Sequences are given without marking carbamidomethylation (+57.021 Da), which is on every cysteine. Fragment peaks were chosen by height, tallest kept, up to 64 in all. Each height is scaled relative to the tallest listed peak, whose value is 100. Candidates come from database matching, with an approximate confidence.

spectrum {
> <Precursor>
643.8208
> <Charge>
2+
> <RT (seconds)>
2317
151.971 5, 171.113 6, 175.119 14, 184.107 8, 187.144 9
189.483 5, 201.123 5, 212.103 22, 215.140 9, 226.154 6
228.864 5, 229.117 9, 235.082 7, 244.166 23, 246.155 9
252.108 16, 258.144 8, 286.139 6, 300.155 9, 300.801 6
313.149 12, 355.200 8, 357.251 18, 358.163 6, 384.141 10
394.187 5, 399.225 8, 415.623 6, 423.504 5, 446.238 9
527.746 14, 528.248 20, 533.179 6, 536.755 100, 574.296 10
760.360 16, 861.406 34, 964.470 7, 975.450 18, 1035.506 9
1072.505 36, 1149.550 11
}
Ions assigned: y1+ at 175.119, y2+ at 246.155, y4+ at 446.238, y5+ at 574.296, y7+ at 760.360, y8+ at 861.406, y9+ at 975.450, y10+ at 1072.505, y10++ at 536.755, b2+ at 215.140, y10-H2O++ at 527.746, a2+ at 187.144, int. PN-CO at 184.107, int. PN at 212.103, int. TPN at 313.149
Potential peptides: {"LTPNTDAQAEAR": "secure"}
PTMs: none
Formula: C52H87N17O21
Calculated mass: 1285.6262 Da
Mass error: +0.6 ppm
Backbone bonds with an ion: 8 of 11
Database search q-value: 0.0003
Protein: 2-isopropylmalate synthase (leuA, O67862)
Observed mass: 1285.627 Da
Residues whose order the peaks leave open: L1-T2, D6-A7, A9-E10

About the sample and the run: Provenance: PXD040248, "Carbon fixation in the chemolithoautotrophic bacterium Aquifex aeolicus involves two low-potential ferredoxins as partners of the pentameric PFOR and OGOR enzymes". Sample from Aquifex aeolicus. Proteins were cut into peptides with trypsin. Which instrument and fragmentation? Q Exactive and HCD.